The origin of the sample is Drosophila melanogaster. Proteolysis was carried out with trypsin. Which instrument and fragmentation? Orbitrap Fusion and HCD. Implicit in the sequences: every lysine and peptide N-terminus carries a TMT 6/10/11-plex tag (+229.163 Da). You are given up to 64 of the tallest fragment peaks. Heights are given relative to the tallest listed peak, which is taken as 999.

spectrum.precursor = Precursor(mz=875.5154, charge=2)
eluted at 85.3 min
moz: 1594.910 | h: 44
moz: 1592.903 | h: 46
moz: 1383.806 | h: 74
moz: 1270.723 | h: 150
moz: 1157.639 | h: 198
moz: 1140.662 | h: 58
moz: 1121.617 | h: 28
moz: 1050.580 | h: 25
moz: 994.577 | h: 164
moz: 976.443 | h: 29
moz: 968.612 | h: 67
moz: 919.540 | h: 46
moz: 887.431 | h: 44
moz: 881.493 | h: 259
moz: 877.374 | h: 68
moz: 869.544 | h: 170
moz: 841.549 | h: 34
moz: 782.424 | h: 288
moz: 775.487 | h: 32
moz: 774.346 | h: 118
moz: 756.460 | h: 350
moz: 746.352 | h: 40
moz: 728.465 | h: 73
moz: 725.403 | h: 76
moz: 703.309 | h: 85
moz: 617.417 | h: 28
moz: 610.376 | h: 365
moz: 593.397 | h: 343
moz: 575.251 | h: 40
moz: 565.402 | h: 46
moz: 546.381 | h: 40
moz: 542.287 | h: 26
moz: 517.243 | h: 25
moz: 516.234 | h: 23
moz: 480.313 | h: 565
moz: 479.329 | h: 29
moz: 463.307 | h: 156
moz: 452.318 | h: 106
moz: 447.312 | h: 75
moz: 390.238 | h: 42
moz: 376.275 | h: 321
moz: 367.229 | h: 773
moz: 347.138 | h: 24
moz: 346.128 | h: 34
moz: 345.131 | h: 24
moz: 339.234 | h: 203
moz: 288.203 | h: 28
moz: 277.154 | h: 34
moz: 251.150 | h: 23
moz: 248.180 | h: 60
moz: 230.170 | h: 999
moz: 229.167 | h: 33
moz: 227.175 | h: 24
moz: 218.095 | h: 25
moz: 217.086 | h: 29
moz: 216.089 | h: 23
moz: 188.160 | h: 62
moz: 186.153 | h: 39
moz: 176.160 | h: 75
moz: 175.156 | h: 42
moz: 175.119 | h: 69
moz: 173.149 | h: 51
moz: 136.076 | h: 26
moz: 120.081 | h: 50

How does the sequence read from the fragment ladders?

Since the precursor at m/z 875.5154 has charge 2+, its neutral mass is 1749.016 Da.

The y-ion series, read from the C-terminus, with a start of 19.018 (water plus a proton):
y1 376.275: +357.257 = K(+229.16)
y2 463.307: +87.032 = S
y3 610.376: +147.069 = F
y4 725.403: +115.027 = D
y5 782.424: +57.021 = G
y6 881.493: +99.069 = V
y7 994.577: +113.084 = L/I
y8 1157.639: +163.062 = Y
y9 1270.723: +113.084 = L/I
y10 1383.806: +113.083 = L/I
Difference between MH+ and the last y ion: 366.22 = H with the terminal +229.16

In the b series, reading runs from the N-terminus and begins at a proton (1.007):
b1 367.229: +366.222 = H with the terminal +229.16
b2 480.313: +113.084 = L/I
b3 593.397: +113.084 = L/I
b4 756.460: +163.063 = Y
b5 869.544: +113.084 = L/I
b6 968.612: +99.068 = V
b8 1140.662: +172.050 = possibly D + G (order not shown)
The whole peptide (MH+ - H2O) lies 591.35 above the last b ion, matching a stretch of undetermined residues

The peptide in the match is HIIYIVGDFSK, at 1749.023 Da by calculation. Caveat: nothing in these steps tells L from I.

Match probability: 99%
Assignments: 376.275 = y1, 463.307 = y2, 610.376 = y3, 725.403 = y4, 782.424 = y5, 881.493 = y6, 994.577 = y7, 1157.639 = y8, 1270.723 = y9, 1383.806 = y10, 367.229 = b1, 480.313 = b2, 593.397 = b3, 756.460 = b4, 869.544 = b5, 968.612 = b6, 1140.662 = b8, 339.234 = a1, 452.318 = a2, 565.402 = a3, 728.465 = a4, 841.549 = a5, 227.175 = int. II, 277.154 = int. IY, 390.238 = int. IIY, 120.081 = immonium F, 136.076 = immonium Y, 230.170 = tag ion